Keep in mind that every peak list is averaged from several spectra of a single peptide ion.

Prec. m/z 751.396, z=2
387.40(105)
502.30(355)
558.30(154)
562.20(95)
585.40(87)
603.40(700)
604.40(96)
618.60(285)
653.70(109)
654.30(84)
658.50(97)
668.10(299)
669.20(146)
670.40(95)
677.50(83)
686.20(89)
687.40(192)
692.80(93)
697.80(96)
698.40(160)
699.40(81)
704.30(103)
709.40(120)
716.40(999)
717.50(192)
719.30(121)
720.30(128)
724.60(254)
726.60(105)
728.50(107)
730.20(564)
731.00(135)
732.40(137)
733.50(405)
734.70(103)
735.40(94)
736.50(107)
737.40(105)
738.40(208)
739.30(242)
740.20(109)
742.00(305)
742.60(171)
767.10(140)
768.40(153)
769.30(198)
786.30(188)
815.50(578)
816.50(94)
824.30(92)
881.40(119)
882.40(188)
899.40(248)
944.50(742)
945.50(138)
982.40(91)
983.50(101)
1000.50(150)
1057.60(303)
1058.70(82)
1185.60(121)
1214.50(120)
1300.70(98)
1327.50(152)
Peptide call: NSDQLEVITDVLR (99%)
Elemental formula: C63H108N18O24; Share of listed intensity explained: 55%; Protein match: Nucleoporin nup44 (nup44, O42963); Position in protein: 358-370; Taxon: Schizosaccharomyces pombe
Fragment assignments: 502.30 -> y4 | 558.30 -> b5 | 603.40 -> y5 | 604.40 -> y5 13C | 687.40 -> b6 | 698.40 -> y6-H2O | 716.40 -> y6 | 717.50 -> y6 13C | 742.00 -> precursor-H2O^2 | 768.40 -> b7-H2O | 769.30 -> b7-NH3 | 786.30 -> b7 | 815.50 -> y7 | 816.50 -> y7 13C | 881.40 -> b8-H2O | 882.40 -> b8-NH3 | 899.40 -> b8 | 944.50 -> y8 | 945.50 -> y8 13C | 982.40 -> b9-H2O | 983.50 -> b9-NH3 | 1000.50 -> b9 | 1057.60 -> y9 | 1058.70 -> y9 13C | 1185.60 -> y10 | 1214.50 -> b11 | 1300.70 -> y11

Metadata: Material from Schizosaccharomyces pombe was analysed. Note that fragmentation was by CID. Fragment m/z values are accurate only to about 0.5.